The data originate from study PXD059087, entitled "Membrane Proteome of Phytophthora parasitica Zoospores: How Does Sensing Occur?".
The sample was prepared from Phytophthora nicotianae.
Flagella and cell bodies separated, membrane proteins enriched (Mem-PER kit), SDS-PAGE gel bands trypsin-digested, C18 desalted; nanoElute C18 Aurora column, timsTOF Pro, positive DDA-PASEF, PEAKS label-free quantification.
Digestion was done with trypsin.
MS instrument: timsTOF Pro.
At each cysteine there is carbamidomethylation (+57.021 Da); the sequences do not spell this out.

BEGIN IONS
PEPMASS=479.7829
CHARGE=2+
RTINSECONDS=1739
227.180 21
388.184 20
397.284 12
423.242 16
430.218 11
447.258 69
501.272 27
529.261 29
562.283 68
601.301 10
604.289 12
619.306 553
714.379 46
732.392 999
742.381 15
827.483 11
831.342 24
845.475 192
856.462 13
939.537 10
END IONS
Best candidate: LLIGDSGVGK, 80%; or LLLGDSGVGK, 10%
I/L variants: identical fragment masses.
Neutral mass: 957.551 Da
What each peak is for the leading candidate:
| m/z | ion |
|---|---|
| 732.392 | y8 |
| 619.306 | y7 |
| 845.475 | y9 |
| 447.258 | y5 |
| 562.283 | y6 |
| 714.379 | y8-H2O |
| 423.242 | y9++ |
| 397.284 | b4 |
| 601.301 | y7-H2O |